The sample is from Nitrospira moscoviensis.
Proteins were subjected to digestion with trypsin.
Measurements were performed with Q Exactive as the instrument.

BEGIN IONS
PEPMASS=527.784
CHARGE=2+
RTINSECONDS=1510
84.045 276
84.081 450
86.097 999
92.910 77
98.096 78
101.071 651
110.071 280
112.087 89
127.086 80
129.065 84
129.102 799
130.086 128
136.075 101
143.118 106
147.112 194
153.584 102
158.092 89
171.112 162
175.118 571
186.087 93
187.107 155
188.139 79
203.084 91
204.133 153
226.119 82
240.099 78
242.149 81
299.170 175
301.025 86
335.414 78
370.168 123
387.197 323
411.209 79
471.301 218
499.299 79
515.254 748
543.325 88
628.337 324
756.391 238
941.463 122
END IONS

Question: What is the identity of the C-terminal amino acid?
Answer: Arginine, written R.

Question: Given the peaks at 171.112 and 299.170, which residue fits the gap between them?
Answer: The match is glutamine (Q): gap 128.058, residue mass 128.059.

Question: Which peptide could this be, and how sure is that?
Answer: LGQQLGAPDR [99%]

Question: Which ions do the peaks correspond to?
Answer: L/I immonium at 86.097 | y5 at 515.254 | Q immonium at 101.071 | y1 at 175.118 | y6 at 628.337 | y3 at 387.197 | Q-NH3 immonium at 84.045 | y7 at 756.391 | b3 at 299.170 | b2 at 171.112 | y3-NH3 at 370.168 | a2 at 143.118 | int. GQ at 186.087 | R-NH3 immonium at 112.087 | y1-NH3 at 158.092 | int. GA at 129.065 | int. GAP at 226.119 | int. QL at 242.149

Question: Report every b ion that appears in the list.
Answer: b2 and b3.

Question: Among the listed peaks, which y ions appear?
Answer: y1, y3, y5, y6 and y7.